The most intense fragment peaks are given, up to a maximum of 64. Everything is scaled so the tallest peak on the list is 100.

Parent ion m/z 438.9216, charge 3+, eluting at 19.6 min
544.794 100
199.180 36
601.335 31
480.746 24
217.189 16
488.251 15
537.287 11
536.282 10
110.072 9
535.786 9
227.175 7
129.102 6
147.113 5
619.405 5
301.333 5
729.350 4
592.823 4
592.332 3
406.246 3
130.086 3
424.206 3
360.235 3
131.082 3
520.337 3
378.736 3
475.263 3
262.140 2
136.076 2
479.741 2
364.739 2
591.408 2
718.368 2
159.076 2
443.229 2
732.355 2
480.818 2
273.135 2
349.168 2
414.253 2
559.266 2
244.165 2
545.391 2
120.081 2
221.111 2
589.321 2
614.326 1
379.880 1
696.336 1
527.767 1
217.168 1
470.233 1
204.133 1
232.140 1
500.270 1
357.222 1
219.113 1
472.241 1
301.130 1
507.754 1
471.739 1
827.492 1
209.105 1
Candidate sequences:
1. LIISRQEDRGK: 0.99
Mods: none
Calculated mass: 1313.7415 Da
Precursor error: +1.1 ppm
Intensity explained: 63%
Source protein: Synaptic vesicle 2-related protein (Svop, Q8BFT9)
Protein positions: 294-304
Species: Mus musculus
Measured neutral mass: 1313.743 Da
Stretches of unproven order: S4-E7
Matched peaks: {"544.794": "y9++", "199.180": "a2", "601.335": "y10++", "488.251": "y8++", "536.282": "y9-NH3++", "535.786": "y9-H2O++", "227.175": "b2", "129.102": "y1-H2O", "147.113": "y1", "592.823": "y10-NH3++", "592.332": "y10-H2O++", "130.086": "y1-NH3", "360.235": "y3", "475.263": "y4", "479.741": "y8-NH3++", "204.133": "y2", "357.222": "ISR internal"}

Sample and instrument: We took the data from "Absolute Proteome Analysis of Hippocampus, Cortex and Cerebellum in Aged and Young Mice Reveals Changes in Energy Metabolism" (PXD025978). Organism of origin: Mus musculus. Conditions of this sample: strain: C57BL/10J; extract: SDS lysate, MED FASP LysC and trypsin digest. The peptides come from proteins digested with trypsin. Run on Q Exactive HF, fragmented with HCD.